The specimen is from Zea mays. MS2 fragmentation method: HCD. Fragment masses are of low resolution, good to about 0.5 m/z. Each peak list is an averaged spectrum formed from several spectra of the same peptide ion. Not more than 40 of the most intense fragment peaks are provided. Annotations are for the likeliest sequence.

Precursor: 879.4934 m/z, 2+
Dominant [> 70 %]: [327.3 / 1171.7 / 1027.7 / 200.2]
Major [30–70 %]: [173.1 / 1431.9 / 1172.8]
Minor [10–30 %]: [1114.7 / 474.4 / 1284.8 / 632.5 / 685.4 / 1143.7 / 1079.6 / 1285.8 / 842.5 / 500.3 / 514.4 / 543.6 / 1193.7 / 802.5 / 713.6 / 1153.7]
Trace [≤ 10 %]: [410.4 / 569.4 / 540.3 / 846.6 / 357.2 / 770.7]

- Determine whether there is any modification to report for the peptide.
  Modifications to report: none.

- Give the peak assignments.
  m/z 327.3: b3
m/z 1171.7: y12
m/z 1027.7: y10
m/z 200.2: a2
m/z 1431.9: y14
m/z 1172.8: y12 isotope
m/z 1114.7: y11
m/z 474.4: y4 or b4
m/z 1284.8: y13 or b13
m/z 632.5: y6
m/z 685.4: y7-18
m/z 514.4: y10^2+
m/z 802.5: y8
m/z 713.6: b7-18
m/z 1153.7: y12-18
m/z 569.4: b5-18
m/z 357.2: y3-18

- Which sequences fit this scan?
  NLVFLGSPQVAASVLDK (prob. 0.99)

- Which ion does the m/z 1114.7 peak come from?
  The identity of the m/z 1114.7 peak is y11: the last 11 residues (SPQVAASVLDK), charge 1+.

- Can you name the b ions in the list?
  b3.

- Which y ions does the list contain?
  y6, y8, y10, y11, y12 and y14.